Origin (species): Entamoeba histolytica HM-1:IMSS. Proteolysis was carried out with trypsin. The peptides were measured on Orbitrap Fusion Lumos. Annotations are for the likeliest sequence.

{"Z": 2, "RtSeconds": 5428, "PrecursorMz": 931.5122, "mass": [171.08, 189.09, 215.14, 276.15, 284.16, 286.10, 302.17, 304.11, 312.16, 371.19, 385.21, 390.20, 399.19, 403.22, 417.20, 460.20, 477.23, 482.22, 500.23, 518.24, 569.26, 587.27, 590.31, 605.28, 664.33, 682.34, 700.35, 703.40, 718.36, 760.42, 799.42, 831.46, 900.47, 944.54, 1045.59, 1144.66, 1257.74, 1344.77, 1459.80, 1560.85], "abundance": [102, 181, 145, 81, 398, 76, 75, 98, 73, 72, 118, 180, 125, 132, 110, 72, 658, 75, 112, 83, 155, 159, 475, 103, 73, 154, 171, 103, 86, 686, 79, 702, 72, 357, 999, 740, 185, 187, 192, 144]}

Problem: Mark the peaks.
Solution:
171.08 b2-H2O
189.09 b2
215.14 int. TL
276.15 y2
284.16 b3-H2O
286.10 int. TDS-H2O
302.17 b3
304.11 int. TDS
385.21 b4-H2O
390.20 y3
403.22 b4
417.20 int. LTDS
460.20 y4-NH3
477.23 y4
500.23 b5-H2O
518.24 b5
587.27 b6-H2O
590.31 y5
605.28 b6
700.35 b7-H2O
703.40 y6
718.36 b7
760.42 y7
799.42 b8-H2O
831.46 y8
900.47 b9-H2O
944.54 y9
1045.59 y10
1144.66 y11
1257.74 y12
1344.77 y13
1459.80 y14
1560.85 y15

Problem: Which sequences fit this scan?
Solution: STLTDSLVTLAGIISNEK, 99%

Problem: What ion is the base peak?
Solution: That's y10 at m/z 1045.59, in other words the last 10 residues (TLAGIISNEK), charge 1+.

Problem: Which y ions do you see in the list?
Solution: y2, y3, y4, y5, y6, y7, y8, y9, y10, y11, y12, y13, y14 and y15.

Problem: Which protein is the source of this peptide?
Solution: Elongation factor 2 (EHI_166810, B1N306), residues 33 to 50 (not unique: other genes encoding it, 2).